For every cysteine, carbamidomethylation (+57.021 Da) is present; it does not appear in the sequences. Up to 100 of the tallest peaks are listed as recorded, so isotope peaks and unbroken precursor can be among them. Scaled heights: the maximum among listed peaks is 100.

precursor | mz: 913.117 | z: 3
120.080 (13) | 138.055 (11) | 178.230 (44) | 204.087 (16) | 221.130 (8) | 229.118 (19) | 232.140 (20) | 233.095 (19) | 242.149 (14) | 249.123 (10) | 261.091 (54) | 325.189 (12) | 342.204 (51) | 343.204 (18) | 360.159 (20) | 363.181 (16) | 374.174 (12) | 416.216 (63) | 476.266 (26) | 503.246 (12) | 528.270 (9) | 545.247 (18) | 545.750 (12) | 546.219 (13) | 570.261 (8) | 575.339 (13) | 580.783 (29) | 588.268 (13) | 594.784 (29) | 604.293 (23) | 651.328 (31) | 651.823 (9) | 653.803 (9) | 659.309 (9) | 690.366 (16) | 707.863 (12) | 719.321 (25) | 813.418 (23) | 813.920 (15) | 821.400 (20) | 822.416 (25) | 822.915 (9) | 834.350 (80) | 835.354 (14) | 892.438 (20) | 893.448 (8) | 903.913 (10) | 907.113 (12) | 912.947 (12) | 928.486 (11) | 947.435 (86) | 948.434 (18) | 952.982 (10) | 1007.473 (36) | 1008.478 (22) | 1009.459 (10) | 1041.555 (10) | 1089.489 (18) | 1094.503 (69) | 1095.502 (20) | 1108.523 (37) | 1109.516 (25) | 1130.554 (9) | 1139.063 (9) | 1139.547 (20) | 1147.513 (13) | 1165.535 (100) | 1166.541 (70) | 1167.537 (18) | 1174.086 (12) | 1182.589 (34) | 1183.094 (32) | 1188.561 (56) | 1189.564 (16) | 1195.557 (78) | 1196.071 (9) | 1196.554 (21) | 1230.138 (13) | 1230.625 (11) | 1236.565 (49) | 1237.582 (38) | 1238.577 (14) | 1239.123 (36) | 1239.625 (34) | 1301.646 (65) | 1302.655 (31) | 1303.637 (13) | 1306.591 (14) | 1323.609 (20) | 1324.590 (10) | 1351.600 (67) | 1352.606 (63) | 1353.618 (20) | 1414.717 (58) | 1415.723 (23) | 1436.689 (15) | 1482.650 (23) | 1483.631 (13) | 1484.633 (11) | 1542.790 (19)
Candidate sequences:
1. MELSDEVREVLLQTFLDDTSPGDK (99%)
Modified residues: none; Formula: C117H189N29O44S; Calculated monoisotopic mass: 2736.3164 Da; Explained intensity: 55%; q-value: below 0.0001; Measured neutral mass: 2736.329 Da
What each peak is:
y4: 416.216
y5: 503.246
y6: 604.293
y7: 719.321
y7^2: 360.159
y8: 834.350
y9: 947.435
y10: 1094.503
y11: 1195.557
y12: 1323.609
y13: 1436.689
y20^2: 1139.063
y21^2: 1182.589
y22^2: 1239.123
y23^2: 1303.637
b2: 261.091
b3: 374.174
b9: 1089.489
b9^2: 545.247
b10: 1188.561
b10^2: 594.784
b11: 1301.646
b11^2: 651.328
b12: 1414.717
b12^2: 707.863
b13: 1542.790
b14^2: 822.416
y12-NH3: 1306.591
y12-NH3^2: 653.803
y20-NH3^2: 1130.554
y21-NH3^2: 1174.086
y22-H2O^2: 1230.138
b14-H2O^2: 813.418
a2: 233.095
precursor-H2O^3: 907.113
internal TF-CO: 221.130
internal LQ: 242.149
internal TF: 249.123
Imm-F: 120.080
b9^2 M+1: 545.750
b14-H2O^2 M+1: 813.920
b14^2 M+1: 822.915
y8 M+1: 835.354
y9 M+1: 948.434
y10 M+1: 1095.502
y21^2 M+1: 1183.094
b10 M+1: 1189.564
y11 M+1: 1196.554
y22^2 M+1: 1239.625
b11 M+1: 1302.655
b12 M+1: 1415.723
Likely co-fragmented peptide: LDLMDAGTDAMDVLMGR/2 at m/z 912.42, with b2 229.118, y2 232.140, b3 342.204, y3 363.181, y4 476.266, b5 588.268, b6 659.309, y7 821.400, y8 892.438, y9 1007.473, y11 1165.535, y12 1236.565, y13 1351.600, y14 1482.650

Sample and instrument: Digestion protease: trypsin. Run on Orbitrap Fusion Lumos, fragmented with HCD.